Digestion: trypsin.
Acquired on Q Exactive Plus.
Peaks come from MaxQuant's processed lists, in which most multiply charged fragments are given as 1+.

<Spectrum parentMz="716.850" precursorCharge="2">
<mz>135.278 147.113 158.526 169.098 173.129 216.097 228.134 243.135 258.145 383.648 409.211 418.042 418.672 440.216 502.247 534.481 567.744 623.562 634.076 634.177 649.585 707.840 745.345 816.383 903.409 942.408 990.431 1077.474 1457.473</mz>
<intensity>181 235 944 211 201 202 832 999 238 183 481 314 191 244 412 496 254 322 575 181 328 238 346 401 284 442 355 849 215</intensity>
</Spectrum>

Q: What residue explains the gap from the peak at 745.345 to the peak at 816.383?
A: With a residue mass of 71.037, alanine (A) matches the gap of 71.038.

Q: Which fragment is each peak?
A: 243.14: b(2); 707.84: precursor-H2O²⁺; 745.35: y(6); 816.38: y(7); 903.41: y(8); 990.43: y(9); 1077.47: y(10)

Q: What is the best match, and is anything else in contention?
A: {"LELSSSASPQEER": "99%"}

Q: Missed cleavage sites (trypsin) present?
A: No site was missed.

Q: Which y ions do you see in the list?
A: y6, y7, y8, y9 and y10.

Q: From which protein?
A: Activating molecule in BECN1-regulated autophagy protein 1 (AMBRA1, Q9C0C7), residues 632 to 644.

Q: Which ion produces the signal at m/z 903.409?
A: m/z 903.409, ion y(8), the last 8 residues (SASPQEER), charge 1+.